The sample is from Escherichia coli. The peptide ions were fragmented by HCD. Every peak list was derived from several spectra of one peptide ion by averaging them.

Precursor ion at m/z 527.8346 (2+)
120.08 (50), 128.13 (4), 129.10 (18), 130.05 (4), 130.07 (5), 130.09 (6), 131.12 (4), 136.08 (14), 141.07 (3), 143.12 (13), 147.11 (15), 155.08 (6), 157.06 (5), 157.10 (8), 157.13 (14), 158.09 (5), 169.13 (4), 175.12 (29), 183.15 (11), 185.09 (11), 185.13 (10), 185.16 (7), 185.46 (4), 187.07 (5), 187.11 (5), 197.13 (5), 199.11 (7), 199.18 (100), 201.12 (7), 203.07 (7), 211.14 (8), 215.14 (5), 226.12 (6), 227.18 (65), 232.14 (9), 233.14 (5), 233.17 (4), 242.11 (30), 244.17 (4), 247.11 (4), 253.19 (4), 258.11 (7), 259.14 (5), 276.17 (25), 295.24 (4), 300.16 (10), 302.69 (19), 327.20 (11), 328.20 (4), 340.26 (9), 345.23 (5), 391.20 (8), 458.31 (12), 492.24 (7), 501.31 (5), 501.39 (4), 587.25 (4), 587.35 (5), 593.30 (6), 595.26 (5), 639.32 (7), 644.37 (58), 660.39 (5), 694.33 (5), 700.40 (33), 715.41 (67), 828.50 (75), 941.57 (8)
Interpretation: LLLAGELIGR
Reliability: very strong
Formula: C48H87N13O13; Share of listed intensity explained: 52%; Bonds covered: 8 of 9; Species: Escherichia coli; Order not shown by the fragments: none
Peak labels: {"y1": 175.12, "y2": 232.14, "y3": 345.23, "y4": 458.31, "y5": 587.35, "y6": 644.37, "y7": 715.41, "y8": 828.50, "b2": 227.18, "b3": 340.26, "y1-17": 158.09, "y3-17": 328.20, "a2": 199.18, "int. LA-28": 157.13, "int. LA": 185.13, "int. GE": 187.07, "int. AGE": 258.11, "int. GEL": 300.16}